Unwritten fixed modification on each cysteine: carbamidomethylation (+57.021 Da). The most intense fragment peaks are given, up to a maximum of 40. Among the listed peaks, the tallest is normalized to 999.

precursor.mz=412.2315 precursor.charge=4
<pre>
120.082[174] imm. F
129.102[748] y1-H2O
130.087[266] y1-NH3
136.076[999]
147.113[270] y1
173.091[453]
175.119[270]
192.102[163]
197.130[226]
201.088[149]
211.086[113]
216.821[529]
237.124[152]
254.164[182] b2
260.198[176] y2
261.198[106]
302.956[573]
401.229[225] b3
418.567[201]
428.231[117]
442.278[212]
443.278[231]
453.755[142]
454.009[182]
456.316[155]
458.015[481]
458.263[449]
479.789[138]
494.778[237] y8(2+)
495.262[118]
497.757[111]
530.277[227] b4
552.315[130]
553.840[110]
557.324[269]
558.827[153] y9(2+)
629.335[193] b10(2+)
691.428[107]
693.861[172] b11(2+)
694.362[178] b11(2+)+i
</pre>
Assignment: RPFEKSRLDQELK
How sure: secure
Modifications: none
Elemental formula: C72H120N22O22
Monoisotopic mass: 1644.8948 Da
Mass error: +1.3 ppm
Bond coverage: 7 of 12
Species: Homo sapiens

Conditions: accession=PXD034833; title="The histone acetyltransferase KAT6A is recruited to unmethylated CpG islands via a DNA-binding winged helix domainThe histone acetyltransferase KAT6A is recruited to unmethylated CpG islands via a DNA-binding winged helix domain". This sample is of Homo sapiens origin. Digestion was done with trypsin. Note that the data were acquired on Q Exactive HF with HCD fragmentation.